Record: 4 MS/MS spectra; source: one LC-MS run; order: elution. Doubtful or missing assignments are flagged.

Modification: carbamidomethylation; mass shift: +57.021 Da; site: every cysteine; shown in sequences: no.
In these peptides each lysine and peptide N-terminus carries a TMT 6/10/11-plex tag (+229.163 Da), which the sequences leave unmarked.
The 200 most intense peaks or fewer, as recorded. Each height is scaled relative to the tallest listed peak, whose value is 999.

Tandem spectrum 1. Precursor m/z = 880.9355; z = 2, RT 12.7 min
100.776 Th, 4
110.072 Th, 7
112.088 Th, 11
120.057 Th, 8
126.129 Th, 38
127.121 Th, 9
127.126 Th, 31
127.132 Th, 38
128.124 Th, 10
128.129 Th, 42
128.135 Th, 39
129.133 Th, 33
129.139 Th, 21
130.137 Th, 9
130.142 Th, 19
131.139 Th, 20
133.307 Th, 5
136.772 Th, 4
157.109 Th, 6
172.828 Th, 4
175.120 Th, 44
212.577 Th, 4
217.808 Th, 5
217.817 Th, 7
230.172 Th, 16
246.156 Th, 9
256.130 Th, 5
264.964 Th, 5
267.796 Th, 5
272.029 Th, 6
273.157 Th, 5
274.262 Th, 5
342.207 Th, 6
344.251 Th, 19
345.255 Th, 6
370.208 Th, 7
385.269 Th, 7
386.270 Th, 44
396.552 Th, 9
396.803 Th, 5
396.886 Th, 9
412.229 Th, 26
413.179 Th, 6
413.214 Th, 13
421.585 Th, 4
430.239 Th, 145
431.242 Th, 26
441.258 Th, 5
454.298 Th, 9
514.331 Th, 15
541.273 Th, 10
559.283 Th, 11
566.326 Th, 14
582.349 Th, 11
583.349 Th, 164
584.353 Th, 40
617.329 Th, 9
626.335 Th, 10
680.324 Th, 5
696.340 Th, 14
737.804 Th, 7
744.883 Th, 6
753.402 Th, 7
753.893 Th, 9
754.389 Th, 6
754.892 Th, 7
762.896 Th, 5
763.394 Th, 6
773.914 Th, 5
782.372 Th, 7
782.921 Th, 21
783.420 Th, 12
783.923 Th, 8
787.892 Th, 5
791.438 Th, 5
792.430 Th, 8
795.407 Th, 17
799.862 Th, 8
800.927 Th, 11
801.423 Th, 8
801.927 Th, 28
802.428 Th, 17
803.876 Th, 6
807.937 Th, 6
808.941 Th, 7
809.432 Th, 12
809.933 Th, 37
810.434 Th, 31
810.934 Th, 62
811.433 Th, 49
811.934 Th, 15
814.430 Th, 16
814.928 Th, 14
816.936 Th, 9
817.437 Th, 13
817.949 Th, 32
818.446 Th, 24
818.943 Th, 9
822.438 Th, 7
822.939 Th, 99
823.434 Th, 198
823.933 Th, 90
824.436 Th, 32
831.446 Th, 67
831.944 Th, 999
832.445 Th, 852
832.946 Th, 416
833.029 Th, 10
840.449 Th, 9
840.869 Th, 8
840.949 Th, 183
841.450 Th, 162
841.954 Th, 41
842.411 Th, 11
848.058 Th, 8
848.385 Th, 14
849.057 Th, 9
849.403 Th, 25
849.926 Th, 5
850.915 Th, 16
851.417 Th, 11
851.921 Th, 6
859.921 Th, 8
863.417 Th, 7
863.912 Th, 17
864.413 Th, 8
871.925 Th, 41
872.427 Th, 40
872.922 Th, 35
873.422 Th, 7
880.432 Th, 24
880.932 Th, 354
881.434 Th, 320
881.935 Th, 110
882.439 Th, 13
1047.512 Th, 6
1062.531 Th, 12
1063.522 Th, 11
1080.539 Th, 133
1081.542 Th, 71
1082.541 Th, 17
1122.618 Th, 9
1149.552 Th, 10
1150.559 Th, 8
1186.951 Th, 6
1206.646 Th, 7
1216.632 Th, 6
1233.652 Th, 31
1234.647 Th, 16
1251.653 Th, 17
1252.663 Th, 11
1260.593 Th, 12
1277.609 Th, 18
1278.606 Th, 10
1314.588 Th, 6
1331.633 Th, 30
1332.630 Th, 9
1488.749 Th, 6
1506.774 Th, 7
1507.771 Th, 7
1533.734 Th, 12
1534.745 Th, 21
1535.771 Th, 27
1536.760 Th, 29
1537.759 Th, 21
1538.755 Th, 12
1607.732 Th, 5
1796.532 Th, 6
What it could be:
  RQS(ph)PTSVHEPSAR [very strong, 99%]
Mods: phosphorylation on S3 | Theoretical neutral mass: 1759.8570 Da | Precursor error: -0.3 ppm | Backbone bonds with an ion: 9 of 12 | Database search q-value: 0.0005
Peaks accounted for:
831.94  p-H3PO4++
832.45  p-H3PO4++ isotope
832.95  p-H3PO4++ 2nd isotope
880.93  p++
881.43  p++ isotope
583.35  b3-H3PO4
430.24  y4
1080.54  y10
881.94  p++ 2nd isotope
1081.54  y10 isotope
175.12  y1
386.27  b1
128.13  reporter ion
871.93  p-H2O++
872.43  p-H2O++ isotope
584.35  b3-H3PO4 isotope
128.14  reporter ion
126.13  reporter ion
127.13  reporter ion
872.92  p-H2O++ 2nd isotope
129.13  reporter ion
127.13  reporter ion
1233.65  b9-H3PO4
1331.63  b9
412.23  y4-H2O
431.24  y4 isotope
129.14  reporter ion
131.14  reporter ion
130.14  reporter ion
1277.61  y12-H3PO4
1082.54  y10 2nd isotope
795.41  y7
1234.65  b9-H3PO4 isotope
230.17  cleaved tag
514.33  b2
696.34  y6
413.21  y4-NH3
882.44  p++ 3rd isotope
1062.53  y10-H2O
559.28  y5
112.09  immonium R-NH3
1278.61  y12-H3PO4 isotope
1149.55  y11-H3PO4
541.27  y5-H2O
128.12  reporter ion
1332.63  b9 isotope
130.14  reporter ion
246.16  y2
127.12  reporter ion
617.33  b9-H3PO4++
1150.56  y11-H3PO4 isotope
873.42  p-H2O++ 3rd isotope
110.07  immonium H
1047.51  b7-H2O
1314.59  b9-NH3
744.88  b12-H3PO4++
157.11  y1-H2O
256.13  int PSA

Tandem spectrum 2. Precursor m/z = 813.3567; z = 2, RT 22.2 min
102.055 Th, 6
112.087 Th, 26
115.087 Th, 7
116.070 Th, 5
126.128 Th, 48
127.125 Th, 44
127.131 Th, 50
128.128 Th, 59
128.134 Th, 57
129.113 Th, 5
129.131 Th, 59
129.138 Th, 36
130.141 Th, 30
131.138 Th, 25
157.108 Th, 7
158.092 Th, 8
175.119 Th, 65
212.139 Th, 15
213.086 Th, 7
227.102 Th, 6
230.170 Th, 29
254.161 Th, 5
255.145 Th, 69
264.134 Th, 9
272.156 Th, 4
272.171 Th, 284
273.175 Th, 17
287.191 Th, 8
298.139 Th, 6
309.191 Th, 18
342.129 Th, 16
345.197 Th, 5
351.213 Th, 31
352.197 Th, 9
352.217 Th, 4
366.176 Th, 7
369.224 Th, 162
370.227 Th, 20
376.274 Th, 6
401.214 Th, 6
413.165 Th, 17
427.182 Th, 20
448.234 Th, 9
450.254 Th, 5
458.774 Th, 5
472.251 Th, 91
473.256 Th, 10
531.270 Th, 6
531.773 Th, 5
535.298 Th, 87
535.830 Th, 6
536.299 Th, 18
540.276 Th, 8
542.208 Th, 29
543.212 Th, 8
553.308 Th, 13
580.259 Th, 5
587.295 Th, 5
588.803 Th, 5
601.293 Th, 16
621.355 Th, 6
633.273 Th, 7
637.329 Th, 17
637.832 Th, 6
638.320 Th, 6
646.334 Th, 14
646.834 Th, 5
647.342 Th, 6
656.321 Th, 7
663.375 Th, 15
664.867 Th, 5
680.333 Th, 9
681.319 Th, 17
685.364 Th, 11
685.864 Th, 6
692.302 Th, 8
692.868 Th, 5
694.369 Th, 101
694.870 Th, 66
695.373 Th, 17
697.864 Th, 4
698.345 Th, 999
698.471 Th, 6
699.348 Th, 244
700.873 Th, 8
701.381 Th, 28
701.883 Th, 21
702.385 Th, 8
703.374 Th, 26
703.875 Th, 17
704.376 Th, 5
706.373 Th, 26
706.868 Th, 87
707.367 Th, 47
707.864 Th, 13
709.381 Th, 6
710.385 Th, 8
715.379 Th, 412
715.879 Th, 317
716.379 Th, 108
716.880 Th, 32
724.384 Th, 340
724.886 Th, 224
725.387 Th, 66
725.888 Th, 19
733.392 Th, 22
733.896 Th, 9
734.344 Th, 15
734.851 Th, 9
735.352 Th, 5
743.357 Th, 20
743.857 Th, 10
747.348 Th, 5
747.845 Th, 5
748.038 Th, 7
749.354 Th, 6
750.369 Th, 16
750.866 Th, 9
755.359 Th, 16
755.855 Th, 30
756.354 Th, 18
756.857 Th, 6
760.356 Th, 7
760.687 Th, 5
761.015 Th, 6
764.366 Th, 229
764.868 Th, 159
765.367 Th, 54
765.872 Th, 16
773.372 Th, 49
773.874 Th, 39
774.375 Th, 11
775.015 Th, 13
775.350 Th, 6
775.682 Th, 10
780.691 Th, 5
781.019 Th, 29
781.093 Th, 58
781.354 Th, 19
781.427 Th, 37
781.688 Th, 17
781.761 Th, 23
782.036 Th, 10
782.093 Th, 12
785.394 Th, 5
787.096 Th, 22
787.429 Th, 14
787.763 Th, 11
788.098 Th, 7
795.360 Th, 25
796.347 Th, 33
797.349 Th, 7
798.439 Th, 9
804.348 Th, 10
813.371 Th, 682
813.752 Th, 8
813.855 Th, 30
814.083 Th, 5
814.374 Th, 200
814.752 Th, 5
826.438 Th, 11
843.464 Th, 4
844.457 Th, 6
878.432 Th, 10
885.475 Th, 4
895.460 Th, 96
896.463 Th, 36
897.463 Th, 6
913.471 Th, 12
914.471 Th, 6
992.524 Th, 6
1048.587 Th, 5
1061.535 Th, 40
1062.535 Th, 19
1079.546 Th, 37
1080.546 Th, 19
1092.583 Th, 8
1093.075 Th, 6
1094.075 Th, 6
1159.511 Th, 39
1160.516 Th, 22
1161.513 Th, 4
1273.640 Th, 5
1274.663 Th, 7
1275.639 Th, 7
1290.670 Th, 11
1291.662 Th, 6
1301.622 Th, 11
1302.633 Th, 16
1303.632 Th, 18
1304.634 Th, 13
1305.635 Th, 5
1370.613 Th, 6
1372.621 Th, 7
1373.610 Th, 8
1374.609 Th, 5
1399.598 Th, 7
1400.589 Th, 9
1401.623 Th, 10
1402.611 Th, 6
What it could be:
  GYGRYS(ph)PS(ph)PPR [very strong, 99%]
Mods: phosphorylation on S6 and phosphorylation on S8 | Theoretical neutral mass: 1624.7003 Da | Precursor error: -0.9 ppm | Backbone bonds with an ion: 8 of 10 | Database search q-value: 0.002
Peaks accounted for:
272.17  y2
764.37  p-H3PO4++
369.22  y3
764.87  p-H3PO4++ isotope
895.46  b6-H3PO4
535.30  y5-H3PO4
255.15  y2-NH3
175.12  y1
129.13  reporter ion
128.13  reporter ion
128.13  reporter ion
765.37  p-H3PO4++ 2nd isotope
127.13  reporter ion
126.13  reporter ion
127.13  reporter ion
1159.51  b8-H3PO4
896.46  b6-H3PO4 isotope
129.14  reporter ion
351.21  y3-H2O
130.14  reporter ion
230.17  cleaved tag
112.09  immonium R-NH3
131.14  reporter ion
1160.52  b8-H3PO4 isotope
370.23  y3 isotope
536.30  y5-H3PO4 isotope
273.18  y2 isotope
765.87  p-H3PO4++ 3rd isotope
663.38  b4
826.44  b5
804.35  p-H2O++
798.44  a5
448.23  b6-H3PO4++
352.20  y3-NH3
287.19  b1
158.09  y1-NH3
157.11  y1-H2O
633.27  y5
897.46  b6-H3PO4 2nd isotope
129.11  immonium R
254.16  y2-H2O
580.26  b8-H3PO4++
450.25  b2
352.22  y3-H2O isotope
1161.51  b8-H3PO4 2nd isotope

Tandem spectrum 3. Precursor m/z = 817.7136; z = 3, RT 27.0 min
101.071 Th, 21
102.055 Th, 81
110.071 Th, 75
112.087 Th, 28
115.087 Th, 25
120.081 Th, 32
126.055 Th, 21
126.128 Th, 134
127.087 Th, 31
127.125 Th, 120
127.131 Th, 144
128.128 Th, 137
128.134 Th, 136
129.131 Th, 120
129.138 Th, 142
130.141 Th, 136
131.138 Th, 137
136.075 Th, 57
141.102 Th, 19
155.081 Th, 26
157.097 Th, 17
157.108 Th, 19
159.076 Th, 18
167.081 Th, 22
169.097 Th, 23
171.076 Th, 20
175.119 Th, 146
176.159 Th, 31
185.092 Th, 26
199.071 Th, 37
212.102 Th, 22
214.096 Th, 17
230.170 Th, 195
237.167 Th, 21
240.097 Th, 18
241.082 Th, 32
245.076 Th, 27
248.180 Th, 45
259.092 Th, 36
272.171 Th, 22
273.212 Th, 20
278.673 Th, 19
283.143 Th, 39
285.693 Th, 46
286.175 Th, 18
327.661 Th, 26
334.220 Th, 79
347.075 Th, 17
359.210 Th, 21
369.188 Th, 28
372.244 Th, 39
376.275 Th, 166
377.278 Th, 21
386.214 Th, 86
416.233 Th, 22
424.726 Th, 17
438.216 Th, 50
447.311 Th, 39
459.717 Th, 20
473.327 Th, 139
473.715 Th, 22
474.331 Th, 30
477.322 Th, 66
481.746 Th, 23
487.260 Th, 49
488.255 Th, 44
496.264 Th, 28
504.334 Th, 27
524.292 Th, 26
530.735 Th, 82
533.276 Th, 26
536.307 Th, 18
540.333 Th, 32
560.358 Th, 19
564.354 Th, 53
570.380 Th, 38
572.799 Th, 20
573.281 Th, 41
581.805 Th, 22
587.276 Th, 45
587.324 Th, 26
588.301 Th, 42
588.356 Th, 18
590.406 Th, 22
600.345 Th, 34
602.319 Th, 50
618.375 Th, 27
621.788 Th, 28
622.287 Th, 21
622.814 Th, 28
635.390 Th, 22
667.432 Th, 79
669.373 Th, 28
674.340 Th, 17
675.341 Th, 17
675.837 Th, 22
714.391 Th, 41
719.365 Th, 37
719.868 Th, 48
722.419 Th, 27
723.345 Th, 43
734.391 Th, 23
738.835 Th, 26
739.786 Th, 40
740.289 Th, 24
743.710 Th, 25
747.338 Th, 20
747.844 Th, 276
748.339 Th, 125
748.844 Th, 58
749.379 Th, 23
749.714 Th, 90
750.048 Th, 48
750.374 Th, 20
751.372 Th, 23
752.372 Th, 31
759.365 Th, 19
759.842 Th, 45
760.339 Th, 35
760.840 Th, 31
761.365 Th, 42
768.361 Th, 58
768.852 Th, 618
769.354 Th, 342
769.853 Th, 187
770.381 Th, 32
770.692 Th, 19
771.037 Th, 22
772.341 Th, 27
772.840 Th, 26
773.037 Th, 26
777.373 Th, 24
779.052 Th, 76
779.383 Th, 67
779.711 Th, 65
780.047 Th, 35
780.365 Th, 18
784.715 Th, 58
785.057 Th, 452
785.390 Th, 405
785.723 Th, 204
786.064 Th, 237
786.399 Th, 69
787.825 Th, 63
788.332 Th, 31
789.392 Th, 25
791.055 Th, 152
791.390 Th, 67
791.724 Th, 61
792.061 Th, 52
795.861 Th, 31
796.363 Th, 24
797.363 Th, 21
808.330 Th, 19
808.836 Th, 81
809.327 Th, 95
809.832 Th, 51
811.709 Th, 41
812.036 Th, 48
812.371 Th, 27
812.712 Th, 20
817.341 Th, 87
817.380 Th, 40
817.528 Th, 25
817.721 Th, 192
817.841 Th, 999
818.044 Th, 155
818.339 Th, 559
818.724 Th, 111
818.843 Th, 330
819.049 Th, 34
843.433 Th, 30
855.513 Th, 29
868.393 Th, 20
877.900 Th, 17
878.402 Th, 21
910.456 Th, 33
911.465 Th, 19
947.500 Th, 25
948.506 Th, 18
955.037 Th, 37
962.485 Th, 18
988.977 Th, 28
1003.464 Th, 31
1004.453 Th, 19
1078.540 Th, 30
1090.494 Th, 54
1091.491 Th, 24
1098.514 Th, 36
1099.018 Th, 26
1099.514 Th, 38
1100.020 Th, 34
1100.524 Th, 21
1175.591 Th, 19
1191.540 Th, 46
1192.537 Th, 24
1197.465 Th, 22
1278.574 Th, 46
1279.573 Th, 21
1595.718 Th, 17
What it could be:
  TRS(ph)YENLSTSCENLTPNR [weak, 40%]
  TRSY(ph)ENLSTSCENLTPNR [very weak, 30%]
  T(ph)RSYENLSTSCENLTPNR [very weak, 25%]
The doubt is over which residue is modified.
Peaks accounted for under the best match:
785.06  p-H3PO4+++
785.39  p-H3PO4+++ isotope
786.06  p-H3PO4+++ 3rd isotope
785.72  p-H3PO4+++ 2nd isotope
230.17  cleaved tag
175.12  y1
127.13  reporter ion
129.14  reporter ion
131.14  reporter ion
128.13  reporter ion
128.13  reporter ion
130.14  reporter ion
126.13  reporter ion
129.13  reporter ion
127.13  reporter ion
386.21  y3
530.74  b6++
102.06  immonium E
136.08  immonium Y
1090.49  y9
487.26  y4
812.04  p-H2O+++ isotope
1191.54  y10
1278.57  y11
587.28  b7++
811.71  p-H2O+++
714.39  y6
600.35  y5
1003.46  y8
843.43  y7
112.09  immonium R-NH3
621.79  b8-H2O++
369.19  y3-NH3
812.37  p-H2O+++ 2nd isotope
327.66  b3++
1192.54  y10 isotope
1091.49  y9 isotope
481.75  b6-H3PO4++
581.81  b8-H3PO4++
473.72  b5++
675.84  b10-H3PO4++
622.29  b8-H2O++ isotope
1279.57  y11 isotope
812.71  p-H2O+++ 3rd isotope
278.67  b3-H3PO4++
157.11  y1-H2O
962.49  b6-H3PO4
424.73  b5-H3PO4++

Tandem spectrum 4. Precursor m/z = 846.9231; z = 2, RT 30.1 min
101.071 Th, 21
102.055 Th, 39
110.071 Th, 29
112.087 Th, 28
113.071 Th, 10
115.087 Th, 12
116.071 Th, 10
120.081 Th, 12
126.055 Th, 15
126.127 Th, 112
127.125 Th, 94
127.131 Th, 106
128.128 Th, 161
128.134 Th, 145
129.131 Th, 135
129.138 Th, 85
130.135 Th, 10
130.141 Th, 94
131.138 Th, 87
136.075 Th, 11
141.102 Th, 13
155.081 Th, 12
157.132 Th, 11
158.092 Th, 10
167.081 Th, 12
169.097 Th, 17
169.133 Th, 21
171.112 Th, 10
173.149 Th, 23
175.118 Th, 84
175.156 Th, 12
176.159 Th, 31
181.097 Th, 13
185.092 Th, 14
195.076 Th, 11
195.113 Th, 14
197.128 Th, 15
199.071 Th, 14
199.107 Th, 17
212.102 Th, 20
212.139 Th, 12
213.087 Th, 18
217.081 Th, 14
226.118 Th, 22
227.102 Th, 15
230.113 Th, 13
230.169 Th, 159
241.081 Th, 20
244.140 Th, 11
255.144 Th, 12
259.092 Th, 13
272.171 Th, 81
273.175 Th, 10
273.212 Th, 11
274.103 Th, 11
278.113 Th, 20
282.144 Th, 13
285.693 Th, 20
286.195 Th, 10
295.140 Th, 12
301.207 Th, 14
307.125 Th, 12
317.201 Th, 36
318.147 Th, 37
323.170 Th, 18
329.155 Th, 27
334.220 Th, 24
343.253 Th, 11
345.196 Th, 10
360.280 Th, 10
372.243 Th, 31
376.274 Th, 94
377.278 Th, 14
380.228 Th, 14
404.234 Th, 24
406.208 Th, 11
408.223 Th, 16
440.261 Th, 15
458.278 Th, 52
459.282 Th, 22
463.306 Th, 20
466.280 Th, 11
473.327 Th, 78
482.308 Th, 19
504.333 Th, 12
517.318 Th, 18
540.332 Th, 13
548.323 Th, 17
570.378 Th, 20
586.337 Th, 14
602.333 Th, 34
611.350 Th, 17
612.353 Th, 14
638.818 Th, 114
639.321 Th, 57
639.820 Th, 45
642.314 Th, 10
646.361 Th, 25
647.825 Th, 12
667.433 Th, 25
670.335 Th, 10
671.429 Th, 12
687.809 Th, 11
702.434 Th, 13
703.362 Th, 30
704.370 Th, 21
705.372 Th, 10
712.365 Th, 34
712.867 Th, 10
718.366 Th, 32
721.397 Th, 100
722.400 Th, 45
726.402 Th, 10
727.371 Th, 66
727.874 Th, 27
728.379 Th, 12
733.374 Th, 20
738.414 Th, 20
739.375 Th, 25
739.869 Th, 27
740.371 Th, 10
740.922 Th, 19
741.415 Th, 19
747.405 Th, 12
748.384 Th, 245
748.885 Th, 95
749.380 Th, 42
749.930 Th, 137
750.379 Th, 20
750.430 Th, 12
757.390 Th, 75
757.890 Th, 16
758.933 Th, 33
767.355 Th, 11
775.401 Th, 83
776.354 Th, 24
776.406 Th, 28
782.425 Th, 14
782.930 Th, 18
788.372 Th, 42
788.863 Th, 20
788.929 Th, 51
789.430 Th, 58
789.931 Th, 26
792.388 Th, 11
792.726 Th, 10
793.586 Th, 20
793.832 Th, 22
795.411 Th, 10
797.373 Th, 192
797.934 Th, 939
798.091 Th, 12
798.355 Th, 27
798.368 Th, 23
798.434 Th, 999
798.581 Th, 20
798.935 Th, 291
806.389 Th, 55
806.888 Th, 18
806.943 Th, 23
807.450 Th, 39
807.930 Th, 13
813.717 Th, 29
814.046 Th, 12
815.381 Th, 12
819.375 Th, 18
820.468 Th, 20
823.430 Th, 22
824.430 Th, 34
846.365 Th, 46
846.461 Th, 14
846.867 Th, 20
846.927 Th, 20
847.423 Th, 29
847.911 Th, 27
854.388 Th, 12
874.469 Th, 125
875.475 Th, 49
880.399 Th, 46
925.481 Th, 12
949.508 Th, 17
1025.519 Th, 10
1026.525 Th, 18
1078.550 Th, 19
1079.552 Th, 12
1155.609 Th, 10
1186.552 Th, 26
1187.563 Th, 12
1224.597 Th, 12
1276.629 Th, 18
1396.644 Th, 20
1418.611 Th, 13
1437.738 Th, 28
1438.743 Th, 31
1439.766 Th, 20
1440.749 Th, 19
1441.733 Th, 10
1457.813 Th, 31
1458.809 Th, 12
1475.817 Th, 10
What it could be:
  SSIEEVPPS(ph)PVSR [strong, 95%]
Mods: phosphorylation on S9 | Theoretical neutral mass: 1691.8334 Da | Precursor error: -1.0 ppm | Backbone bonds with an ion: 7 of 12
Peaks accounted for:
797.93  p-H3PO4++
128.13  reporter ion
230.17  cleaved tag
128.13  reporter ion
129.13  reporter ion
874.47  b6
126.13  reporter ion
127.13  reporter ion
721.40  y7-H3PO4
127.13  reporter ion
130.14  reporter ion
131.14  reporter ion
129.14  reporter ion
175.12  y1
775.40  b5
757.39  b5-H2O
875.48  b6 isotope
722.40  y7-H3PO4 isotope
102.06  immonium E
317.20  b1
847.42  p++ isotope
112.09  immonium R-NH3
776.41  b5 isotope
646.36  b4
404.23  b2
846.93  p++
820.47  y8-H3PO4
1078.55  y10-H3PO4
819.38  y7
517.32  b3
949.51  y9-H3PO4
440.26  y4-H2O
1079.55  y10-H3PO4 isotope
747.41  a5
244.14  y2-H2O
130.14  reporter ion
158.09  y1-NH3

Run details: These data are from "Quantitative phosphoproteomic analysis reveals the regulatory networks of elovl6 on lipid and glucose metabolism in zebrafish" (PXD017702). The origin of the sample is Danio rerio. Experimental condition: material: liver; extract: IMAC phosphopeptide enrichment; tmt mix: wild type and elovl6 knockout livers. Proteolysis: trypsin. For these measurements the instrument was Q Exactive Plus and fragmentation was done by HCD.